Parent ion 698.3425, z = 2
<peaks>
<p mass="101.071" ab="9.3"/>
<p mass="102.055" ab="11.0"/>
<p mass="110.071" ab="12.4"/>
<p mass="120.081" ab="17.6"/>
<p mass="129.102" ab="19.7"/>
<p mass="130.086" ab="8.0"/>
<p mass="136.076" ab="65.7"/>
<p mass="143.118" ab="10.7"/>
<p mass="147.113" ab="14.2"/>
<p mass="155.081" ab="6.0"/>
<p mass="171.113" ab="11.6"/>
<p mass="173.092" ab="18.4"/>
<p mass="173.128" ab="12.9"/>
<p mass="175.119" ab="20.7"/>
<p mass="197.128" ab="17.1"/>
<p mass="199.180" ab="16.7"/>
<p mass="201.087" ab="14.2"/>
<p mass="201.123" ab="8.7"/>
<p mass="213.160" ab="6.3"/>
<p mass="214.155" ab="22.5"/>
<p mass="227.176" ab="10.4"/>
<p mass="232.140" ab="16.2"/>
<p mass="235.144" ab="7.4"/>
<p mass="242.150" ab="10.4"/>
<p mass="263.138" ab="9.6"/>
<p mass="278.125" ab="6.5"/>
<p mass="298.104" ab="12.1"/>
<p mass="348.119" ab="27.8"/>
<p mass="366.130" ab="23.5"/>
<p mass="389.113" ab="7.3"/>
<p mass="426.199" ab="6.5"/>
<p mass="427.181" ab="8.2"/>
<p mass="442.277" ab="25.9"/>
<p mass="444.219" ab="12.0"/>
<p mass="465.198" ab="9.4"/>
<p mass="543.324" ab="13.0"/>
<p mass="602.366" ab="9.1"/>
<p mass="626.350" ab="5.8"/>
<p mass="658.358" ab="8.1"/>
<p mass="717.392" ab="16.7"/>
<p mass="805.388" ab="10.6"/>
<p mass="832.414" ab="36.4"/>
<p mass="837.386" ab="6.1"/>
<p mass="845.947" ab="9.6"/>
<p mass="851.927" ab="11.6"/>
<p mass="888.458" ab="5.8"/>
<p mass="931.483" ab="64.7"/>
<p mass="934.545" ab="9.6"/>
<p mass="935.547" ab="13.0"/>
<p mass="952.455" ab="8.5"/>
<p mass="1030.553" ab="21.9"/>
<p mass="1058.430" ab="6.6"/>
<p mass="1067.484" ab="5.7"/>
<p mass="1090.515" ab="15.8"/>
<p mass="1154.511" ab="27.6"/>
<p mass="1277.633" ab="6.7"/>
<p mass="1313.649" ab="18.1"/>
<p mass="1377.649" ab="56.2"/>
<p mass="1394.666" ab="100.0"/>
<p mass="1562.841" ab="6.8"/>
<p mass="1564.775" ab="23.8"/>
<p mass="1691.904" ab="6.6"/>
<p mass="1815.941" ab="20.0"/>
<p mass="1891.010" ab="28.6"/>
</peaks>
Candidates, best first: {"DSYVVDDAGVLSR": "99%"}
Monoisotopic mass: 1394.6678 Da
Cleavages seen: 6 of 12
Order not fixed by the main ion series: D1-Y3, A8-S12
Peaks accounted for: 175.119 (y1); 602.366 (y6); 717.392 (y7); 832.414 (y8); 931.483 (y9); 1030.553 (y10); 366.130 (b3); 465.198 (b4); 348.119 (b3-H2O); 136.076 (Imm-Y)

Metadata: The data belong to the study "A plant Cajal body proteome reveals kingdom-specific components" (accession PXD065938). Sample: Nicotiana benthamiana. Recorded for this sample: material: leaf nuclear fractions and isolated Cajal bodies; extract: fluorescence-activated sorted nuclei and particles, crosslink reversed; method: label-free, Orbitrap Exploris 480, top20 HCD; pooled peak list. Digest: trypsin. Fragment peaks have been charge-reduced to 1+ wherever their charge could be determined.